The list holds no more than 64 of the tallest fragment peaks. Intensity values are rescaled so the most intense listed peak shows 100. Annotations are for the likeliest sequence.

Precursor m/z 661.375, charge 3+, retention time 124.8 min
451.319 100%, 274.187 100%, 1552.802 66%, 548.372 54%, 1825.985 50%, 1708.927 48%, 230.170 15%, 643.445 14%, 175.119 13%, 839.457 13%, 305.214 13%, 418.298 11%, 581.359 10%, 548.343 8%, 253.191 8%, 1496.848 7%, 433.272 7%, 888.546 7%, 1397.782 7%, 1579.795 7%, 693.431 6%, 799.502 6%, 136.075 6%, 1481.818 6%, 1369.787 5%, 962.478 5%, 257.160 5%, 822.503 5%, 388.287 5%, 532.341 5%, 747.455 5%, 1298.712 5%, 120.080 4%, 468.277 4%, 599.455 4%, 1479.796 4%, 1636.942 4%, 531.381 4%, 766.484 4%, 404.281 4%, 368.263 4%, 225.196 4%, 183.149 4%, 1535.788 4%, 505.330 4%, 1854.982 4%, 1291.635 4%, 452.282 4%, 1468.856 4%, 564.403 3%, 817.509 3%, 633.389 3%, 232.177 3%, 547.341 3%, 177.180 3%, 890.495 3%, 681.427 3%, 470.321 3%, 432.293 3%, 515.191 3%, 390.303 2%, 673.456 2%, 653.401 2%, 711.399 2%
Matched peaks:
175.119,y1 +R
274.187,y2 +V
418.298,b1 +[TMTpro]-L
531.381,b2 +I
747.455,b4 +SE
1298.712,b9
1397.782,b10 +V
1496.848,b11 +V
1708.927,b13 +PD
257.160,y2-NH3
390.303,a1
1369.787,a10
1468.856,a11
305.214,whole tag
What it could be: {"[TMTpro]-LISEILSESVVPDVR + a sodium ion in place of a proton (+21.982 Da) (site open)": "90%"}
Source protein: SWI/SNF-related matrix-associated actin-dependent regulator of chromatin subfamily E member 1 (Smarce1, O54941) | Protein positions: 202-216 | Organism: Mus musculus | Observed mass: 1981.103 Da

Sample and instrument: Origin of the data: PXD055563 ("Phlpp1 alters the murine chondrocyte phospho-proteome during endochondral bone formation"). The sample was prepared from Mus musculus. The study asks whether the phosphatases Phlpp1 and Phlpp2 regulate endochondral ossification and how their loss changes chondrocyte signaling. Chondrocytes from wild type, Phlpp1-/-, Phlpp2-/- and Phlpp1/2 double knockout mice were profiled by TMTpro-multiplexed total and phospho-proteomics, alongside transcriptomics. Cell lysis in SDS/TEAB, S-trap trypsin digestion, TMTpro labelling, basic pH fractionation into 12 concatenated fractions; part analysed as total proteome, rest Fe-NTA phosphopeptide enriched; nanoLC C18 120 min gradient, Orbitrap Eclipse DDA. The sample: material: chondrocytes; extract: total protein (unenriched); fraction: 09. Digestion of the proteins employed trypsin.